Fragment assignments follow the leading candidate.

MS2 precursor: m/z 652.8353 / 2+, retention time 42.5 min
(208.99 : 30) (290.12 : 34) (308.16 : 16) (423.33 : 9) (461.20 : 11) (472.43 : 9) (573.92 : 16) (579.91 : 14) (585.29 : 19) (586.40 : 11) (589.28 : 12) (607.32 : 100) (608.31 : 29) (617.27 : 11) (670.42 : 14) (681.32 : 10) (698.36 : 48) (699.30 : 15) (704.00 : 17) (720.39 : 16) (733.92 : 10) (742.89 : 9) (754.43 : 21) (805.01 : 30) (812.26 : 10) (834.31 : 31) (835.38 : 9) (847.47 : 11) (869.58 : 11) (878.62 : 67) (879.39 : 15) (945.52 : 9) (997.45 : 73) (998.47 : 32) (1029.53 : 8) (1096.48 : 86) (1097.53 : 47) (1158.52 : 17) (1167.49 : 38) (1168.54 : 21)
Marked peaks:
423.33,y3
607.32,y5
720.39,y6
834.31,y7
997.45,y8
1096.48,y9
1167.49,y10
208.99,b2
308.16,b3
585.29,b5
698.36,b6
1029.53,b9
1158.52,b10
579.91,b10^2+
589.28,y5-H2O
290.12,b3-H2O
681.32,b6-NH3
608.31,y5 iso1
699.30,b6 iso1
835.38,y7 iso1
998.47,y8 iso1
1097.53,y9 iso1
1168.54,y10 iso1
Best match: HAVYNIPSFEK (prob. 0.99)
Mass error: -0.0 ppm; Cleavages seen: 9 of 10; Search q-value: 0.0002; Protein match: ATP synthase F1 subunit gamma protein (TCDM_04251, V5BLX9); Neutral mass: 1303.656 Da

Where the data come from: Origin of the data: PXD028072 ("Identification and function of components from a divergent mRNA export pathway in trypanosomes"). The biological source of the sample is Trypanosoma cruzi Dm28c. Recorded for this sample: strain: Dm28c; genotype: wild type. The digest was prepared with trypsin. These spectra were measured on LTQ Orbitrap XL ETD. MS2 resolution: low (0.5 m/z tolerance).